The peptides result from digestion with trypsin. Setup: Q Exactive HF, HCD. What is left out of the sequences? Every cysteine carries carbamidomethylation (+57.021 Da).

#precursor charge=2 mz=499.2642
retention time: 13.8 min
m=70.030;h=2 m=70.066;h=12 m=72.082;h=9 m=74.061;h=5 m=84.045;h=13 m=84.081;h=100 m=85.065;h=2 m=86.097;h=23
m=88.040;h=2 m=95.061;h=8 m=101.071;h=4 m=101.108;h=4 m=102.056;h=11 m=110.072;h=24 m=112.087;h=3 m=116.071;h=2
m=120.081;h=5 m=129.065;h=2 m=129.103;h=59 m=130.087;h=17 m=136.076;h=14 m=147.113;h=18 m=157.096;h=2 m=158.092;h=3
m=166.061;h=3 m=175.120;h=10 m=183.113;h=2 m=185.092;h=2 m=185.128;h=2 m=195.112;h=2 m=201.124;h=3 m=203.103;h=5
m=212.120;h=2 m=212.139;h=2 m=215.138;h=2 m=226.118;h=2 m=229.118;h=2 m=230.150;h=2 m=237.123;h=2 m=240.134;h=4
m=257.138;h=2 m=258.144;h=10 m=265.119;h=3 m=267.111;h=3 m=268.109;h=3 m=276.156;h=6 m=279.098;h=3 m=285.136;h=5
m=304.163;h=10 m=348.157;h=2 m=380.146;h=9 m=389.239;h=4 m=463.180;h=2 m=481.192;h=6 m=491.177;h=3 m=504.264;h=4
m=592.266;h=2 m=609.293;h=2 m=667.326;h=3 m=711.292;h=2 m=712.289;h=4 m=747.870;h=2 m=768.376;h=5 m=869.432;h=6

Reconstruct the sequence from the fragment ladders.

A precursor at m/z 499.2642 with charge 2+ means a neutral mass of 996.514 Da.

Here is the y series, read from the C-terminus and starting from water plus a proton (19.018):
y1 147.113: +128.095 = K
y2 276.156: +129.043 = E
y3 389.239: +113.083 = L/I
y4 504.264: +115.025 = D
y5 667.326: +163.062 = Y
y6 768.376: +101.050 = T
y7 869.432: +101.056 = T
Whole peptide (MH+) minus the last y ion: 128.09 = K

From a start of one proton (1.007), the b ions read from the N-terminal end:
b2 230.150: +229.143 = a gap that may be K + T (this step gives no order)
b ion 609.293: +379.143 = a stretch of undetermined residues
Taking water and the last b ion from MH+ leaves 370.22 = a stretch of undetermined residues

Calculated mass 996.513 Da; matched peptide KTTYDIEK. Telling L from I takes more than these masses.

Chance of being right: 0.99
Matched peaks:
y1	147.113
y2	276.156
y3	389.239
y4	504.264
y5	667.326
y6	768.376
y7	869.432
b2	230.150
b5	609.293
y1-H2O	129.103
y1-NH3	130.087
y2-H2O	258.144
b2-H2O	212.139
b5-NH3	592.266
a1	101.108
internal-TYD	380.146
internal-TTYD	481.192
imm T	74.061
imm E-H2O	84.045
imm K-NH3	84.081
imm L/I	86.097
imm D	88.040
imm E	102.056
imm Y	136.076